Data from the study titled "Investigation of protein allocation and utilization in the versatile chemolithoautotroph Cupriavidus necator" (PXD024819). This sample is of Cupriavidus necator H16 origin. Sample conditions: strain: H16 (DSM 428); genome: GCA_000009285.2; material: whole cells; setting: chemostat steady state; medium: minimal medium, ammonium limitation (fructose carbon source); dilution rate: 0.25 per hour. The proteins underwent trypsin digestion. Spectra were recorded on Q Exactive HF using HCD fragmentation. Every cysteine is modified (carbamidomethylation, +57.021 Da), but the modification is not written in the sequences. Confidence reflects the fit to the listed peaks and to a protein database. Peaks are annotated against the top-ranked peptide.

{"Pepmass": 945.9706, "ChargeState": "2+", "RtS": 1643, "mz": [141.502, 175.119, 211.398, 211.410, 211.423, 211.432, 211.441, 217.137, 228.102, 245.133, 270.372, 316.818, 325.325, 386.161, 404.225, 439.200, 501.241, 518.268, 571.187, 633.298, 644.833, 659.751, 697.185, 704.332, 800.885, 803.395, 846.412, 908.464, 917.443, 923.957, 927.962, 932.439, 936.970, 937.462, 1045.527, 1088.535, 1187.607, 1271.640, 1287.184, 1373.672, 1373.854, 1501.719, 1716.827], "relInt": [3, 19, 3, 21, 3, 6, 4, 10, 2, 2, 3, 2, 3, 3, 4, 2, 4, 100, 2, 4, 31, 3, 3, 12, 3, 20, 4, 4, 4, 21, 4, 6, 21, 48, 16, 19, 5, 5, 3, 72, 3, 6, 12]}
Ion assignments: 175.12 is y1 | 217.14 is a2 | 245.13 is b2 | 404.23 is y4 | 501.24 is y5-NH3 | 518.27 is y5 | 633.30 is y6 | 644.83 is y12++ | 704.33 is y7 | 803.40 is y8 | 846.41 is b7 | 932.44 is y9 | 936.97 is prec-H2O++ | 937.46 is prec-NH3++ | 1045.53 is y10 | 1088.54 is b9 | 1187.61 is b10 | 1271.64 is y12-NH3 | 1373.67 is b12 | 1501.72 is y14-NH3 | 1716.83 is b16
Best match: MIQTESRLEVADNTGAR
Match confidence: near certain
Mods: none
Precursor mass error: +0.1 ppm
Explained intensity: 80%
Bonds covered: 10 of 16
Protein: Large ribosomal subunit protein uL14 (rplN, Q0K629)
Taxon: Cupriavidus necator
Observed mass: 1889.927 Da